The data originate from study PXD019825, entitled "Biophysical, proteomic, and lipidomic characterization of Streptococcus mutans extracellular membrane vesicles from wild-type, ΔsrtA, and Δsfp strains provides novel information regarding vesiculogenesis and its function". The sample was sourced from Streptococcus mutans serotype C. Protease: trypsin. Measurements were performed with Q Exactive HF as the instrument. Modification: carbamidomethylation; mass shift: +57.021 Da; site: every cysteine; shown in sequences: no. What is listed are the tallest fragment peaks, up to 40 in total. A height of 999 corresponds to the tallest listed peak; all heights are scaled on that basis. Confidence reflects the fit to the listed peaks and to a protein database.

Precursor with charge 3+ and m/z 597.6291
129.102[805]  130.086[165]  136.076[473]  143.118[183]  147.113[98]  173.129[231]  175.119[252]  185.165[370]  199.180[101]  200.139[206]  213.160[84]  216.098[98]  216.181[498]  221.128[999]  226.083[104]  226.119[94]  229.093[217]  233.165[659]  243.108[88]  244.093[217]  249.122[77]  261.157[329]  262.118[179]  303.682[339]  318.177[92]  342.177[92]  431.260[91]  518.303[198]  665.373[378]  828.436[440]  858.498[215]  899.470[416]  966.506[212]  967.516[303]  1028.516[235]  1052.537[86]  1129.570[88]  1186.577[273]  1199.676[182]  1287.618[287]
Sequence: LFNETGTEAYFNTKR, 0.99
Mods: none; Elemental formula: C80H119N21O26; Calculated monoisotopic mass: 1789.8635 Da; Precursor mass error: +1.1 ppm; Intensity explained: 39%; Bonds covered: 10 of 14; Protein's organism: Streptococcus mutans; Observed mass: 1789.865 Da; Residues whose order the peaks leave open: L1-F2, N3-E4, N12-K14
Identified fragments: 136.076 imm Y; 175.119 y1; 233.165 a2; 261.157 b2; 518.303 y4; 665.373 y5; 828.436 y6; 899.470 y7; 1028.516 y8; 1129.570 y9; 1186.577 y10; 1287.618 y11
Probable second peptide in the scan: TFNNINQVGLKELGNK, charge 3, m/z 596.99; its peaks: 147.113 y1; 249.122 b2; 318.177 y3; 431.260 y4; 858.498 y8; 1199.676 y11